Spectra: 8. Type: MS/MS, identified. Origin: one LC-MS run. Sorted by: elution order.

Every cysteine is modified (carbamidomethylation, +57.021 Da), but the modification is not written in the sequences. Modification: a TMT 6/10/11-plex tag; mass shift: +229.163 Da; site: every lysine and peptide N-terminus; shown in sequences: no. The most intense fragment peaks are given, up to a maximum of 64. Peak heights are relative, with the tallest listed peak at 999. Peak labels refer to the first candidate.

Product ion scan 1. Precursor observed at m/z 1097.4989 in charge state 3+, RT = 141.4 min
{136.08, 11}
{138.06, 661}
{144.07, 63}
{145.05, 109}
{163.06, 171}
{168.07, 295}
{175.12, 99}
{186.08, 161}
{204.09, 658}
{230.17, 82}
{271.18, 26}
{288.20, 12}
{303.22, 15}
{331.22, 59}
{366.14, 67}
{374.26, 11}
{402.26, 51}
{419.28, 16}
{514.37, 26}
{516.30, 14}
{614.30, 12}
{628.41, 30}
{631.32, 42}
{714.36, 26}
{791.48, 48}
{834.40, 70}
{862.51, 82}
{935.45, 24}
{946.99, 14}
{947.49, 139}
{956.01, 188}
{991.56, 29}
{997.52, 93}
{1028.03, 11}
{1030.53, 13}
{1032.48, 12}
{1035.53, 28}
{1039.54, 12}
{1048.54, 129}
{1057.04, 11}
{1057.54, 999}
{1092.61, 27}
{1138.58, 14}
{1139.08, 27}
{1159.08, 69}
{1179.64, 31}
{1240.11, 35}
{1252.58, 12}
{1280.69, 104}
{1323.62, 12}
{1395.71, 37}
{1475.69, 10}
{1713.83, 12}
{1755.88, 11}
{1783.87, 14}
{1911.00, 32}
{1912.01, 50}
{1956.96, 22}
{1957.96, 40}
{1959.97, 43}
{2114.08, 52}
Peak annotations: 175.12 is y1 +R, 288.20 is y2 +L, 514.37 is y4 +LL, 628.41 is y5 +N, 791.48 is y6 +Y, 862.51 is y7 +A, 991.56 is y8 +E, 1092.61 is y9 +T, 1179.64 is y10 +S, 1280.69 is y11 +T, 1395.71 is y12 +D, 331.22 is b1 +T, 402.26 is b2 +A, 516.30 is b3 +N, 631.32 is b4 +D, 271.18 is y2-NH3, 614.30 is b4-NH3, 714.36 is b5-H2O, 1032.48 is b8-NH3, 303.22 is a1, 374.26 is a2, 138.06 is oxonium HexNAc fragment, 144.07 is oxonium HexNAc fragment, 168.07 is oxonium HexNAc-2H2O, 186.08 is oxonium HexNAc-H2O, 204.09 is oxonium HexNAc, 366.14 is oxonium HexHexNAc, 956.01 is Y0++, 1057.54 is Y1++, 1159.08 is Y2++, 1240.11 is Y3++, 1911.00 is Y0, 2114.08 is Y1, 136.08 is Imm-Y, 230.17 is cleaved tag, 1912.01 is Y0 13C
Shortlist:
- TAN[+1378.4757]DTSTEAYNLLLR as its M+1 isotope: highly likely, 90%

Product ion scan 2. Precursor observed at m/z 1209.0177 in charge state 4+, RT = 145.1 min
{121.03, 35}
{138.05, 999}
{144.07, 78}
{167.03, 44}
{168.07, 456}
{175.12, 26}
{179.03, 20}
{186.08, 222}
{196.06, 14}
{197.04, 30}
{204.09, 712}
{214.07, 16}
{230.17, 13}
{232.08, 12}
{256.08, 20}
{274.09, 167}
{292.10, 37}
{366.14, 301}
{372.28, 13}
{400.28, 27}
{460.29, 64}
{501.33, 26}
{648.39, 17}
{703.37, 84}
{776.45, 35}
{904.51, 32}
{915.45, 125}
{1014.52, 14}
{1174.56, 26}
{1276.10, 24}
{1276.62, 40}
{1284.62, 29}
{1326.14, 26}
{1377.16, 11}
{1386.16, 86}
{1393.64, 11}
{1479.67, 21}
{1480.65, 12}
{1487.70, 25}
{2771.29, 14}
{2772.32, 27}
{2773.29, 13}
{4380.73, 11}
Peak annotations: 175.12 is y1 +R, 460.29 is y4 +TAI, 703.37 is y6 +QD, 915.45 is y8 +PD, 1014.52 is y9 +V, 1174.56 is y10 +C, 400.28 is b2 +GL, 501.33 is b3 +T, 648.39 is b4 +F, 776.45 is b5 +Q, 904.51 is b6 +Q, 372.28 is a2, 138.05 is oxonium HexNAc fragment, 144.07 is oxonium HexNAc fragment, 168.07 is oxonium HexNAc-2H2O, 186.08 is oxonium HexNAc-H2O, 204.09 is oxonium HexNAc, 366.14 is oxonium HexHexNAc, 1284.62 is Y0++, 1386.16 is Y1++, 1487.70 is Y2++, 230.17 is cleaved tag
Shortlist:
- GLTFQQNASSMCVPDQDTAIR carrying about 2264 Da of N-glycan of unsettled composition, taking the precursor as the M+1 isotope peak: highly likely, 90%

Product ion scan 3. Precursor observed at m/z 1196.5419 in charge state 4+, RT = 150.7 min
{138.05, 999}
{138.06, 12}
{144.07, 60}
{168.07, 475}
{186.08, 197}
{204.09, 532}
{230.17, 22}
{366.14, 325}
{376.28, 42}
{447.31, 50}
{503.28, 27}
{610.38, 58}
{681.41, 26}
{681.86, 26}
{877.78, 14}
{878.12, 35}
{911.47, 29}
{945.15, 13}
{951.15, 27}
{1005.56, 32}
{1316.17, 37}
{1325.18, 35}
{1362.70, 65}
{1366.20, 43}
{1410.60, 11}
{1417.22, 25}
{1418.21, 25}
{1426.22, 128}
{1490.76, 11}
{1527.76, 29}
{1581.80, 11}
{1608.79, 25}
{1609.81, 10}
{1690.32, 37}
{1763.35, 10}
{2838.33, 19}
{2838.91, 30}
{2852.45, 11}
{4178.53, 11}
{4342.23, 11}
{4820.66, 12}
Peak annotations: 376.28 is y1 +K, 447.31 is y2 +A, 610.38 is y3 +Y, 681.41 is y4 +A, 1005.56 is b6, 503.28 is b6++, 1362.70 is b9 +LED, 681.86 is b9++, 138.05 is oxonium HexNAc fragment, 144.07 is oxonium HexNAc fragment, 168.07 is oxonium HexNAc-2H2O, 186.08 is oxonium HexNAc-H2O, 204.09 is oxonium HexNAc, 366.14 is oxonium HexHexNAc, 951.15 is Y1+++, 1426.22 is Y1++, 1527.76 is Y2++, 1608.79 is Y3++, 230.17 is cleaved tag
Shortlist:
- YELRVDLEDFENNTAYAK plus an N-glycan near 2134 Da; its composition is open, taking the precursor as the M+1 isotope peak: highly likely, 90%

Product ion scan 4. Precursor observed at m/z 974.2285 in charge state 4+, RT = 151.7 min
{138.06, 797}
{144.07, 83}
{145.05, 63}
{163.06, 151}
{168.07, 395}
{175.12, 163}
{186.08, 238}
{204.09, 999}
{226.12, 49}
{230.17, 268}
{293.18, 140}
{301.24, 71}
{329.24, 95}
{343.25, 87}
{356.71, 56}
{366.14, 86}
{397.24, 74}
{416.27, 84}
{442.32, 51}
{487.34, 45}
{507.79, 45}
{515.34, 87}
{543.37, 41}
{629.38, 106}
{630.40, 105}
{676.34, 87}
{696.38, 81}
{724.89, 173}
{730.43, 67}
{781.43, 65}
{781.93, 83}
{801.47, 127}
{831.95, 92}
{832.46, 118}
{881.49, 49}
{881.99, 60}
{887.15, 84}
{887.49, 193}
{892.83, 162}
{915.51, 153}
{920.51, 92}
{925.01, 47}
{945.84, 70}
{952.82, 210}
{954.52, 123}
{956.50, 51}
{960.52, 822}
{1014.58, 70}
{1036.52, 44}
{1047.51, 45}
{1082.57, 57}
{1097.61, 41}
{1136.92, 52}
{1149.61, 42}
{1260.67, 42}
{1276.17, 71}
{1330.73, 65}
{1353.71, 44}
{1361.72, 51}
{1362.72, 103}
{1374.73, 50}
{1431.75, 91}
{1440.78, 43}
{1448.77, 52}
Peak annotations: 175.12 is y1 +R, 397.24 is y6++, 696.38 is y11++, 1448.77 is y12 +G, 724.89 is y12++, 781.43 is y13++ +L, 831.95 is y14++ +T, 881.49 is y15++ +V, 329.24 is b1 +V, 416.27 is b2 +S, 515.34 is b3 +V, 629.38 is b4 +N, 730.43 is b5 +T, 801.47 is b6 +A, 915.51 is b7 +N, 1014.58 is b8 +V, 1036.52 is y8-NH3, 1149.61 is y9-NH3, 1374.73 is y11-NH3, 1431.75 is y12-NH3, 1097.61 is b9-H2O, 301.24 is a1, 487.34 is a3, 138.06 is oxonium HexNAc fragment, 144.07 is oxonium HexNAc fragment, 168.07 is oxonium HexNAc-2H2O, 186.08 is oxonium HexNAc-H2O, 204.09 is oxonium HexNAc, 366.14 is oxonium HexHexNAc, 892.83 is Y0+++, 960.52 is Y1+++, 226.12 is PQ internal, 230.17 is cleaved tag, 781.93 is y13++ 13C, 832.46 is y14++ 13C, 881.99 is y15++ 13C
Shortlist:
- VSVNTAN[+1216.4229]VTLGPQLMEVTVYRR as its M+1 isotope: highly likely, 90%

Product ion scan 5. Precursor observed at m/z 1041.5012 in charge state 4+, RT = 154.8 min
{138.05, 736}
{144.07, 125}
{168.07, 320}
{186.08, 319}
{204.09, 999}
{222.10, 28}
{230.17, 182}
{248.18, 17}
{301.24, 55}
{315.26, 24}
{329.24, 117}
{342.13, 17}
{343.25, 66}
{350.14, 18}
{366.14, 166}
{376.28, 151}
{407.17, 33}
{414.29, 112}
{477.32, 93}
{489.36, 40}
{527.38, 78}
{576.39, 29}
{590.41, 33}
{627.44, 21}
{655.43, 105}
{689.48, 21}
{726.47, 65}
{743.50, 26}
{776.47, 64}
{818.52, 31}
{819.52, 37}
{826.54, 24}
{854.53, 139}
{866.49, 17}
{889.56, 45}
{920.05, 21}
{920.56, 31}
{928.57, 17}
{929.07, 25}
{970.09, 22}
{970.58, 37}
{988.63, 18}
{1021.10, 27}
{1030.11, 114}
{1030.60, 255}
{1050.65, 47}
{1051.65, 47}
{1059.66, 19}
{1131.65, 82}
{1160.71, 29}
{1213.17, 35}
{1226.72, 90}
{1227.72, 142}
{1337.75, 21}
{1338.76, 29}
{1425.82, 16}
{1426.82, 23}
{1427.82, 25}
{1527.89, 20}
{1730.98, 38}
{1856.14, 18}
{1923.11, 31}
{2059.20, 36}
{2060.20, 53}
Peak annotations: 376.28 is y1 +K, 489.36 is y2 +L, 590.41 is y3 +T, 776.47 is y5 +GE, 889.56 is y6 +L, 988.63 is y7 +V, 1059.66 is y8 +A, 1160.71 is y9 +T, 1527.89 is y13, 329.24 is b1 +V, 301.24 is a1, 138.05 is oxonium HexNAc fragment, 144.07 is oxonium HexNAc fragment, 168.07 is oxonium HexNAc-2H2O, 186.08 is oxonium HexNAc-H2O, 204.09 is oxonium HexNAc, 366.14 is oxonium HexHexNAc, 928.57 is Y0++, 1030.11 is Y1++, 1131.65 is Y2++, 1856.14 is Y0, 2059.20 is Y1, 230.17 is cleaved tag, 929.07 is Y0++ 13C, 1030.60 is Y1++ 13C, 2060.20 is Y1 13C
Shortlist:
- VPGNVTAVLGETLK plus an N-glycan near 2305 Da; its composition is open, taking the precursor as the M+2 isotope peak: highly likely, 90%

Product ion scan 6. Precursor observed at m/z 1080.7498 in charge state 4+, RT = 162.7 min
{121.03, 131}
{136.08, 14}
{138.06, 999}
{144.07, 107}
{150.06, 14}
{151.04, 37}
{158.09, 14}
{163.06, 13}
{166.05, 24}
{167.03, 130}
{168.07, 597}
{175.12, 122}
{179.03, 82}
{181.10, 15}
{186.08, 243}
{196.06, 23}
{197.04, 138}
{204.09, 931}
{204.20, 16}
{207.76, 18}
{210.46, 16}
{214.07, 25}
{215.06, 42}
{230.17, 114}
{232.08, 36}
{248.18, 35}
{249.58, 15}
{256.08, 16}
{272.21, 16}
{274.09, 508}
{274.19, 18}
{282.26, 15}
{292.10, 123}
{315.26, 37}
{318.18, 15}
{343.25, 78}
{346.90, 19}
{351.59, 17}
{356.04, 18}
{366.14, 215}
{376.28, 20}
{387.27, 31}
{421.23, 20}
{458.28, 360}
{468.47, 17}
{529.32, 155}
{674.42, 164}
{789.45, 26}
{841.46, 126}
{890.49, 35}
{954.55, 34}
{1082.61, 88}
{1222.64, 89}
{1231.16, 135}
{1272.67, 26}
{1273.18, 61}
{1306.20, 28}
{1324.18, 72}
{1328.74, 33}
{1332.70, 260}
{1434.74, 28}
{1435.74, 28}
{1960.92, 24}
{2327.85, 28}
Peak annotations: 175.12 is y1 +R, 274.19 is y2 +V, 387.27 is y3 +L, 674.42 is y6 +STV, 789.45 is y7 +D, 890.49 is y8 +T, 343.25 is b1 +L, 458.28 is b2 +D, 529.32 is b3 +A, 841.46 is b6 +PTN, 954.55 is b7 +L, 1082.61 is b8 +Q, 1328.74 is b10 +FV, 158.09 is y1-NH3, 315.26 is a1, 138.06 is oxonium HexNAc fragment, 144.07 is oxonium HexNAc fragment, 168.07 is oxonium HexNAc-2H2O, 186.08 is oxonium HexNAc-H2O, 204.09 is oxonium HexNAc, 366.14 is oxonium HexHexNAc, 1231.16 is Y0++, 1332.70 is Y1++, 230.17 is cleaved tag
Shortlist:
- LDAPTNLQFVNETDSTVLVR plus an N-glycan near 1858 Da; its composition is open, taking the precursor as the M+1 isotope peak: highly likely, 90%

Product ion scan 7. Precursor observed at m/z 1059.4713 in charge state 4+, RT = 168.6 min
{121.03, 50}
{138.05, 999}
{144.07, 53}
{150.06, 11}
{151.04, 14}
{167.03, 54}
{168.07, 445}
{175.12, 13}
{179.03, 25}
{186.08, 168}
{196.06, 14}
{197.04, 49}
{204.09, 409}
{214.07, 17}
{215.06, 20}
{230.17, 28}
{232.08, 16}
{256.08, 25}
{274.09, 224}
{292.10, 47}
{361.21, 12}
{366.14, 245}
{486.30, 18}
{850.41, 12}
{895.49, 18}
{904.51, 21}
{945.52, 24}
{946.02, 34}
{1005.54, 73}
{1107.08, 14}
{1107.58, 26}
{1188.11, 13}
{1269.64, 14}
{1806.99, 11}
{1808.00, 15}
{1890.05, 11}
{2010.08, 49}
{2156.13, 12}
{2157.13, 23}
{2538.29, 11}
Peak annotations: 175.12 is y1 +R, 486.30 is y4 +PTL, 361.21 is b1 +M, 138.05 is oxonium HexNAc fragment, 144.07 is oxonium HexNAc fragment, 168.07 is oxonium HexNAc-2H2O, 186.08 is oxonium HexNAc-H2O, 204.09 is oxonium HexNAc, 366.14 is oxonium HexHexNAc, 1005.54 is Y1++, 1107.08 is Y2++, 1188.11 is Y3++, 1806.99 is Y0, 2010.08 is Y1, 2156.13 is Y1+Fuc, 230.17 is cleaved tag, 1107.58 is Y2++ 13C, 1808.00 is Y0 13C, 2157.13 is Y1+Fuc 13C
Shortlist:
- MIENGSLSFLPTLR, glycosylated (about 2426 Da of glycan, composition uncertain), taking the precursor as the M+2 isotope peak: highly likely, 90%

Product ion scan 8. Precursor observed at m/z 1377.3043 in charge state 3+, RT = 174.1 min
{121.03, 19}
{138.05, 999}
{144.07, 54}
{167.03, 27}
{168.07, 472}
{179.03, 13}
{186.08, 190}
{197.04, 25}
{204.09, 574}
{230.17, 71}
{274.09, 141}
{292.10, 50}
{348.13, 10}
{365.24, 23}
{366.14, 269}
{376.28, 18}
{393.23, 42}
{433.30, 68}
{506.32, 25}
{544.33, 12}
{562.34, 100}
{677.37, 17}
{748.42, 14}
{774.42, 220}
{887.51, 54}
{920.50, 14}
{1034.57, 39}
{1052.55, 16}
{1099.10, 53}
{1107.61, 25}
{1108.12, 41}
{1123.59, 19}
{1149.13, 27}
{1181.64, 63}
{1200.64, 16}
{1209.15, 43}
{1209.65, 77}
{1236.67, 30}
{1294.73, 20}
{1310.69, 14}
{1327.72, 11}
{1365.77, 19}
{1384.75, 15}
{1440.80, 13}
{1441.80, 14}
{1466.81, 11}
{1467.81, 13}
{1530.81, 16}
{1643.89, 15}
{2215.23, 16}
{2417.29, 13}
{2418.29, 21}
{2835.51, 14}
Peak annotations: 376.28 is y1 +K, 433.30 is y2 +G, 562.34 is y3 +E, 774.42 is y5 +PD, 887.51 is y6 +L, 1034.57 is y7 +F, 1181.64 is y8 +F, 1294.73 is y9 +I, 1365.77 is y10 +A, 1466.81 is y11 +T, 393.23 is b1 +Y, 506.32 is b2 +L, 748.42 is b5 +GNA, 920.50 is b7 +TA, 1327.72 is b10 +IFF, 1440.80 is b11 +L, 544.33 is y3-H2O, 1310.69 is b10-NH3, 365.24 is a1, 138.05 is oxonium HexNAc fragment, 144.07 is oxonium HexNAc fragment, 168.07 is oxonium HexNAc-2H2O, 186.08 is oxonium HexNAc-H2O, 204.09 is oxonium HexNAc, 274.09 is oxonium NeuAc-H2O, 292.10 is oxonium NeuAc, 366.14 is oxonium HexHexNAc, 1107.61 is Y0++, 1209.15 is Y1++, 2417.29 is Y1, 230.17 is cleaved tag, 1108.12 is Y0++ 13C, 1209.65 is Y1++ 13C, 1441.80 is b11 13C, 1467.81 is y11 13C, 2418.29 is Y1 13C
Shortlist:
- YLGN[+1913.6770]ATAIFFLPDEGK as its M+2 isotope: highly likely, 90%

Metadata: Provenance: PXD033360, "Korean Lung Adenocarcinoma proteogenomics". The biological material was derived from Homo sapiens. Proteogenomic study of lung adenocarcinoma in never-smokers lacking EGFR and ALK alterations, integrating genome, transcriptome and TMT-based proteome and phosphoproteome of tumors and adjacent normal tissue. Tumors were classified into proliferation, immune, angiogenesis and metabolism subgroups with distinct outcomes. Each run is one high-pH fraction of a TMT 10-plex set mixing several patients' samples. The peptides come from proteins digested with trypsin. MS instrument: Q Exactive | fragmentation: HCD.